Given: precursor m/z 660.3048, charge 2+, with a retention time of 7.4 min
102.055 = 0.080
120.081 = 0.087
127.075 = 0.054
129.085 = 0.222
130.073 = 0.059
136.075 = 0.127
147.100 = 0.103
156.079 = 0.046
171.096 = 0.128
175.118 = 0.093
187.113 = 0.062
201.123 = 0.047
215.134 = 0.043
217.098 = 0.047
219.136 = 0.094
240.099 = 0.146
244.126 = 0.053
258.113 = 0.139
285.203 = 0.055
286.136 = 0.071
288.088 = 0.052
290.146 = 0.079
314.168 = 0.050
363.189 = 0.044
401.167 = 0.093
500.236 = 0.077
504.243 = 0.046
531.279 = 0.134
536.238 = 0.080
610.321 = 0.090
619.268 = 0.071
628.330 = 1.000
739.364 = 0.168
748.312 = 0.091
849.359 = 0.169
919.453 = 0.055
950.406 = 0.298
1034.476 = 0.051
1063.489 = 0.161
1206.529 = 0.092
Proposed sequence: LGDDYQPPASEK, probable, 90%
Modified residues: none
Mass error: -6.9 ppm
Explained intensity: 42%
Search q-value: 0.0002
Stretches of unproven order: G2-D3, Y5-Q6, P8-A9, S10-K12
Annotated peaks: Imm-E 102.06, Imm-Y 136.08, y3 363.19, b4 401.17, y5 531.28, y6-18 610.32, y6 628.33, y7-17 739.36, y8 919.45, y9 1034.48, y11 1206.53

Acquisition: Digest: trypsin.